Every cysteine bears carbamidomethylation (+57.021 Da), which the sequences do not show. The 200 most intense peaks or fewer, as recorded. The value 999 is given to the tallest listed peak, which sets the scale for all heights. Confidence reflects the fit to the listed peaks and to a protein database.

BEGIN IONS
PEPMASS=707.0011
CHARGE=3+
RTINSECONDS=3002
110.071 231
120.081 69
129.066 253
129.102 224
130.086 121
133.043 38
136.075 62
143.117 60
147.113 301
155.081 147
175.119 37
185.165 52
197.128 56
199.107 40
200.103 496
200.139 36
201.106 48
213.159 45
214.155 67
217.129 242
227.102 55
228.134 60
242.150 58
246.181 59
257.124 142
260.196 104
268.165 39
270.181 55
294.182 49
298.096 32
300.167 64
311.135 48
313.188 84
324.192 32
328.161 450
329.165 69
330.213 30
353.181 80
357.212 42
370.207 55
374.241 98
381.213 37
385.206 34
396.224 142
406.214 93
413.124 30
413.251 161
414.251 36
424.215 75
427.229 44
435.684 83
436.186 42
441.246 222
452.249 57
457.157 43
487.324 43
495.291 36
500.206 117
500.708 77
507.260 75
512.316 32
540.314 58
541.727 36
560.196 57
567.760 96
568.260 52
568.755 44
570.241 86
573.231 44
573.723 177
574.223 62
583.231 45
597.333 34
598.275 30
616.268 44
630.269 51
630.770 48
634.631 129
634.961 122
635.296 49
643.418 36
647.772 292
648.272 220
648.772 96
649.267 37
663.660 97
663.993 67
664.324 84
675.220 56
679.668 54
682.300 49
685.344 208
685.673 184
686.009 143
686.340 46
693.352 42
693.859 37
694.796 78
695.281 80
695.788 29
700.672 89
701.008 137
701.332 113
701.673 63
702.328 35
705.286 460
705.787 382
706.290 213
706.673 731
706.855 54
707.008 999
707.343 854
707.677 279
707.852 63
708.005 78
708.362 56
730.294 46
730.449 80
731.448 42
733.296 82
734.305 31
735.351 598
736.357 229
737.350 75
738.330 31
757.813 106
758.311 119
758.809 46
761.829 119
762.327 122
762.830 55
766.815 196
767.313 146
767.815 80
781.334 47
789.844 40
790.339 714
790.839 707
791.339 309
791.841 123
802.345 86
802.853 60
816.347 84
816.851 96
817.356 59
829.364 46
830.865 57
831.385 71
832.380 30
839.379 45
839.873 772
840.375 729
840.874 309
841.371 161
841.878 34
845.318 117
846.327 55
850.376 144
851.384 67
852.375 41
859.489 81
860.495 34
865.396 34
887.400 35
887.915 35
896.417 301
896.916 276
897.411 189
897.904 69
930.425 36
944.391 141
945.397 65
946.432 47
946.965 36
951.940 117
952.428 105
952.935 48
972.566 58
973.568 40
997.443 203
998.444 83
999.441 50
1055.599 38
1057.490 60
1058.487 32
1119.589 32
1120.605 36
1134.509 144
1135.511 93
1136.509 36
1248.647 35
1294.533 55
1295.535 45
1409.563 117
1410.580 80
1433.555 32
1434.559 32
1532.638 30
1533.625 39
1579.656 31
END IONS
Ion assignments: {"147.113": "y1", "246.181": "y2", "406.214": "y3", "507.260": "y4", "735.351": "y6", "850.376": "y7", "997.443": "y8", "1134.509": "y9", "567.760": "y9^2", "1294.533": "y10", "647.772": "y10^2", "1409.563": "y11", "705.286": "y11^2", "761.829": "y12^2", "1579.656": "y13", "790.339": "y13^2", "839.873": "y14^2", "896.417": "y15^2", "129.066": "b2", "200.103": "b3", "328.161": "b4", "441.246": "b5", "540.314": "b6", "597.333": "b7", "129.102": "y1-H2O", "130.086": "y1-NH3", "781.334": "y13-H2O^2", "830.865": "y14-H2O^2", "951.940": "y16-NH3^2", "311.135": "b4-NH3", "424.215": "b5-NH3", "300.167": "a4", "413.251": "a5", "512.316": "a6", "185.165": "int. IV-CO", "213.159": "int. IV", "214.155": "int. QI-CO", "242.150": "int. QI", "257.124": "int. GAQ", "270.181": "int. IVG", "298.096": "int. CH", "313.188": "int. AQI", "370.207": "int. GAQI", "385.206": "int. VGIN[+0.9840]", "413.124": "int. N[+0.9840]CH", "560.196": "int. N[+0.9840]CHF", "110.071": "imm. H", "120.081": "imm. F", "133.043": "imm. C(cam)", "201.106": "b3 M+1", "329.165": "b4 M+1", "414.251": "a5 M+1", "568.260": "y9^2 M+1", "648.272": "y10^2 M+1", "648.772": "y10^2 M+2", "705.787": "y11^2 M+1", "706.290": "y11^2 M+2", "736.357": "y6 M+1", "762.327": "y12^2 M+1", "762.830": "y12^2 M+2", "790.839": "y13^2 M+1", "791.339": "y13^2 M+2", "791.841": "y13^2 M+3", "840.375": "y14^2 M+1", "840.874": "y14^2 M+2", "841.371": "y14^2 M+3", "851.384": "y7 M+1", "896.916": "y15^2 M+1", "897.411": "y15^2 M+2", "998.444": "y8 M+1", "999.441": "y8 M+2", "1135.511": "y9 M+1", "1136.509": "y9 M+2", "1295.535": "y10 M+1"}
Candidates:
  AGAQIVGIN[+0.9840]CHFDPMTCVK: secure
Modifications: deamidation on N9
Intensity explained: 54%
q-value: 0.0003
Observed mass: 2117.981 Da

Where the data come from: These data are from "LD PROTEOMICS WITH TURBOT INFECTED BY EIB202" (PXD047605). Organism(s): Scophthalmus maximus. The digestion used trypsin. Instrument and fragmentation method: Q Exactive HF, HCD.